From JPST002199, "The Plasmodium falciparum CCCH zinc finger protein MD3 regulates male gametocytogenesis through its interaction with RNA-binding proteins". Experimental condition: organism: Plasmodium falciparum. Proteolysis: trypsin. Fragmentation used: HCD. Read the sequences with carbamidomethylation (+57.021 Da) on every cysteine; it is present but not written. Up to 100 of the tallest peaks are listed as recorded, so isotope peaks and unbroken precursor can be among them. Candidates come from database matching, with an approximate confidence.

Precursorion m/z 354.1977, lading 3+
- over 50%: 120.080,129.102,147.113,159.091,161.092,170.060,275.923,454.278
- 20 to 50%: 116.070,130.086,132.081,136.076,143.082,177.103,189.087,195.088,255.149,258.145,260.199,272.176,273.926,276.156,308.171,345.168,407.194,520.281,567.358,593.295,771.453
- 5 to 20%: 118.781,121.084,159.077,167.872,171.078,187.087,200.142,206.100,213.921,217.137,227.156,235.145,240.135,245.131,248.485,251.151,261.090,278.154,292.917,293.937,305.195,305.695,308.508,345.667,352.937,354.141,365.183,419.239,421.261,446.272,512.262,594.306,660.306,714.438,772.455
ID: TSTGFIGHLK, very strong, 99%
Modifications: none
Theoretical neutral mass: 1059.5713 Da
Matched intensity: 35%
Bond coverage: 7 of 9
Observed mass: 1059.571 Da
Assignments:
120.08: immonium F
121.08: immonium F isotope
129.10: y1-H2O
130.09: y1-NH3
147.11: y1
161.09: a2
171.08: b2-H2O
189.09: b2
260.20: y2
308.17: internal-IGH
454.28: y4
567.36: y5
714.44: y6
771.45: y7
772.46: y7 isotope